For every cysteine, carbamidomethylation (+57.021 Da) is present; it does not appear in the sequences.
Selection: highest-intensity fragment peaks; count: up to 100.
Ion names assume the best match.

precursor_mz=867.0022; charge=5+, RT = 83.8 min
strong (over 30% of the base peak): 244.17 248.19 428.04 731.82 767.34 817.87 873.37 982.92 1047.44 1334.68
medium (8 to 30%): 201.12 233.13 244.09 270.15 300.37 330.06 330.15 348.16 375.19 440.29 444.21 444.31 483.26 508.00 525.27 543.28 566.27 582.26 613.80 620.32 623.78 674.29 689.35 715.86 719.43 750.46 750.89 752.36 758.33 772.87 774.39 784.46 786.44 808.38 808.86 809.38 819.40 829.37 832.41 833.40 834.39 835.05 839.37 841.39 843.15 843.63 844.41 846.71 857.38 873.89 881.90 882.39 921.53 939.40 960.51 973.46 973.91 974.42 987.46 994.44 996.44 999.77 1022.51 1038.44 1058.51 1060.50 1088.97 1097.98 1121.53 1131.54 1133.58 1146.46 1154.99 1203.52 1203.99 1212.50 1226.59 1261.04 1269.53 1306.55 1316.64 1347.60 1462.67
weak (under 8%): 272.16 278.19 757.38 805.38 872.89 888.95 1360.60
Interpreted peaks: 483.26 [y4] | 620.32 [y5] | 757.38 [y6] | 844.41 [y7] | 973.46 [y8] | 1060.50 [y9] | 1131.54 [y10] | 566.27 [y10++] | 623.78 [y11++] | 1347.60 [y12] | 674.29 [y12++] | 731.82 [y13++] | 767.34 [y14++] | 817.87 [y15++] | 881.90 [y16++] | 939.40 [y17++] | 982.92 [y18++] | 1047.44 [y19++] | 1097.98 [y20++] | 1154.99 [y21++] | 1212.50 [y22++] | 999.77 [y27+++] | 375.19 [b4] | 921.53 [b9] | 1133.58 [b11] | 1334.68 [b13] | 233.13 [y4-H2O++] | 758.33 [y14-H2O++] | 808.86 [y15-H2O++] | 872.89 [y16-H2O++] | 873.37 [y16-NH3++] | 973.91 [y18-H2O++] | 974.42 [y18-NH3++] | 1038.44 [y19-H2O++] | 1088.97 [y20-H2O++] | 1146.46 [y21-NH3++] | 1203.99 [y22-NH3++] | 1360.60 [y25-NH3++] | 270.15 [b3-H2O] | 444.21 [b5-H2O] | 543.28 [b6-H2O] | 1316.64 [b13-H2O] | 832.41 [b16-H2O++] | 888.95 [b17-H2O++] | 201.12 [SI internal] | 244.09 [DQ internal] | 330.15 [PYS-H2O internal] | 348.16 [PYS internal] | 689.35 [PYSLLD internal] | 882.39 [y16++ 13C]
Candidates:
* SSISSVLK[+4.0251]DPDSNPYSLLDNTESDQTADTDASESHHSTNR[+6.0201], probability 99%
PTMs: a SILAC label on K8 and a heavy SILAC label on R40
Precursor error: +2.8 ppm
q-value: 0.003
Source protein: RNA-binding protein FXR1 (FXR1, P51114)
Position in protein: 463-502
Protein's organism: Homo sapiens
Observed mass: 4329.975 Da
Residues the ladder does not order: S1-S4, S5-D9, P10-D11, S12-N13, P14-L18, S37-R40

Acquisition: Species of origin: Homo sapiens. Recorded for this sample: strain: Jurkat (CD22BBz CAR clone) co-incubated with NALM6; material: cells; time: 15 min co-incubation; extract: phosphopeptides (TiO2 and Fe-NTA enrichment); fraction: high pH fraction 11. The peptides come from proteins digested with trypsin. The instrument was Q Exactive HF-X, and the fragmentation method was HCD.